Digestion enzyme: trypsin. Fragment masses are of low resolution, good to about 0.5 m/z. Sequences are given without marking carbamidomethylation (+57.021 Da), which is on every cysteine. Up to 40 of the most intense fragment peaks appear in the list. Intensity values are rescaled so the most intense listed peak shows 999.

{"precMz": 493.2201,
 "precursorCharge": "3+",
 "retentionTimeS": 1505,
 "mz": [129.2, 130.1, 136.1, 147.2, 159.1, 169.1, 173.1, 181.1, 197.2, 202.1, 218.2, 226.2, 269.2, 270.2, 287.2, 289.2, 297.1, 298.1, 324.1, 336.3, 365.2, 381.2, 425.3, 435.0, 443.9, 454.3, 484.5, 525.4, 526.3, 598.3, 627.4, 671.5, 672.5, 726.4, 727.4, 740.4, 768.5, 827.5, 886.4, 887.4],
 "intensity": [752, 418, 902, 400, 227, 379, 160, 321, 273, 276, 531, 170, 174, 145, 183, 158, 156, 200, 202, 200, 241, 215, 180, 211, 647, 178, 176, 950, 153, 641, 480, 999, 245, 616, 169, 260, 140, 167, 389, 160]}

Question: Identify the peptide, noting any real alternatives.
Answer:
#1 EGEIYCKGCYAK [0.99]

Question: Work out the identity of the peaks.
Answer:
y1-18	129.2
Y immonium	136.1
y1	147.2
a2	159.1
b2-18	169.1
y2	218.2
b3-18	298.1
y3	381.2
y7^2	443.9
y8^2	525.4
y5	598.3
y6	726.4
y6 M+1	727.4
y7	886.4
y7 M+1	887.4